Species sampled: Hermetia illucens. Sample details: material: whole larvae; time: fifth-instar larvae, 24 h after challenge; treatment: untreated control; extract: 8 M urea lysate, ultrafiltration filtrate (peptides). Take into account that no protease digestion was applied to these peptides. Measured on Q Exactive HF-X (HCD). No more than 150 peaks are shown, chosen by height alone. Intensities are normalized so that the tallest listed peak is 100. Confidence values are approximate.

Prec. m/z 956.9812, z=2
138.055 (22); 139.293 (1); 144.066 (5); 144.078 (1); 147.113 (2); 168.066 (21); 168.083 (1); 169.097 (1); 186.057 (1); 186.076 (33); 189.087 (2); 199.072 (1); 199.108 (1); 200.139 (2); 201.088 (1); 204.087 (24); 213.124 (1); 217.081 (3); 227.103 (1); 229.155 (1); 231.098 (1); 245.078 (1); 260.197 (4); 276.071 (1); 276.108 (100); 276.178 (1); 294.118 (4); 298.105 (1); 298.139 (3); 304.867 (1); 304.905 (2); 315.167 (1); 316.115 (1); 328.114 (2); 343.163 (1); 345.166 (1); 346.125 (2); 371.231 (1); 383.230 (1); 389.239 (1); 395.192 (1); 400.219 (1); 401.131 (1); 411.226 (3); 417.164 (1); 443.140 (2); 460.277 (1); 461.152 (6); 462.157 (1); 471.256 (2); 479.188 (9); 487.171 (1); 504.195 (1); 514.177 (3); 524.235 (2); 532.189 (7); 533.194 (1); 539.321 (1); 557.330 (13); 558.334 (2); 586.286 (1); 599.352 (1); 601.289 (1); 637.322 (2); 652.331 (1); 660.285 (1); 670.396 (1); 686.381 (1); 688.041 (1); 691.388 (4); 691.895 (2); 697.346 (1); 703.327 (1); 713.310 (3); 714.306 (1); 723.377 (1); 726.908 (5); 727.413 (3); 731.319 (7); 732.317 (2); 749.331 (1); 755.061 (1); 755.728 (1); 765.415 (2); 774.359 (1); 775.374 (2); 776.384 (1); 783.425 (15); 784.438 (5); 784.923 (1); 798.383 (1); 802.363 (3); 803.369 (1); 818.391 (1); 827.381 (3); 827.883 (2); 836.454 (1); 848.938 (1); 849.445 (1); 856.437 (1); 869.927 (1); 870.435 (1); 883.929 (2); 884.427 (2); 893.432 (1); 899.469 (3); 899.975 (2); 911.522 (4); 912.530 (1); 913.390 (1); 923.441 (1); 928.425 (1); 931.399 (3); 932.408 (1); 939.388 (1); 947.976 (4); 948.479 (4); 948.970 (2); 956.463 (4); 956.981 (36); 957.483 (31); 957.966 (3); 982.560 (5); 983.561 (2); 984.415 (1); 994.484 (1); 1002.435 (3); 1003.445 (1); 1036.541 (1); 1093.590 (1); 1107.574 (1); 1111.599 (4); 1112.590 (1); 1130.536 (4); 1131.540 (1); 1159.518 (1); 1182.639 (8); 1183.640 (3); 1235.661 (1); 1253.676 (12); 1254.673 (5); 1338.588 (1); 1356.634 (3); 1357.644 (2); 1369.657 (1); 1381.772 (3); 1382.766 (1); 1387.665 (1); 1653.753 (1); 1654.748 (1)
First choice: DTEDAKAAEAKPEPAEIK
Confidence: 99%
Could also be: n/a
PTMs: none
Formula: C81H133N21O32
Calculated mass: 1911.9426 Da
Bonds covered: 16 of 17
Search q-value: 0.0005
Protein match: Uncharacterized protein (HERILL_LOCUS12798, A0A7R8YZB4)
Residues: 229-246
Protein's organism: Hermetia illucens
Peak assignments: 147.113 (y1) | 260.197 (y2) | 389.239 (y3) | 460.277 (y4) | 557.330 (y5) | 783.425 (y7) | 911.522 (y8) | 982.560 (y9) | 1111.599 (y10) | 1182.639 (y11) | 1253.676 (y12) | 1381.772 (y13) | 691.388 (y13++) | 726.908 (y14++) | 848.938 (y16++) | 899.469 (y17++) | 217.081 (b2) | 346.125 (b3) | 461.152 (b4) | 532.189 (b5) | 660.285 (b6) | 731.319 (b7) | 802.363 (b8) | 931.399 (b9) | 1002.435 (b10) | 1130.536 (b11) | 1356.634 (b13) | 1653.753 (b16) | 827.381 (b16++) | 883.929 (b17++) | 371.231 (y3-H2O) | 539.321 (y5-H2O) | 765.415 (y7-H2O) | 1093.590 (y10-H2O) | 1235.661 (y12-H2O) | 199.072 (b2-H2O) | 328.114 (b3-H2O) | 443.140 (b4-H2O) | 514.177 (b5-H2O) | 713.310 (b7-H2O) | 913.390 (b9-H2O) | 189.087 (a2) | 504.195 (a5) | 703.327 (a7) | 774.359 (a8) | 947.976 (precursor-H2O++) | 956.981 (precursor++) | 298.105 (int(EDA-H2O)) | 298.139 (int(EPA)) | 315.167 (int(DAK)) | 316.115 (int(EDA)) | 343.163 (int(AAEA)) | 395.192 (int(PEPA)) | 400.219 (int(KAAE)) | 411.226 (int(PAEI)) | 417.164 (int(TEDA)) | 524.235 (int(PEPAE)) | 637.322 (int(PEPAEI)) | 462.157 (b4 isotope) | 533.194 (b5 isotope) | 558.334 (y5 isotope) | 691.895 (y13++ isotope) | 714.306 (b7-H2O isotope) | 727.413 (y14++ isotope) | 732.317 (b7 isotope) | 803.369 (b8 isotope) | 827.883 (b16++ isotope) | 849.445 (y16++ isotope) | 884.427 (b17++ isotope) | 899.975 (y17++ isotope) | 912.530 (y8 isotope) | 932.408 (b9 isotope) | 948.479 (precursor-H2O++ isotope) | 957.483 (precursor++ isotope) | 983.561 (y9 isotope) | 1003.445 (b10 isotope) | 1131.540 (b11 isotope) | 1183.640 (y11 isotope) | 1254.673 (y12 isotope) | 1357.644 (b13 isotope) | 1382.766 (y13 isotope) | 1654.748 (b16 isotope)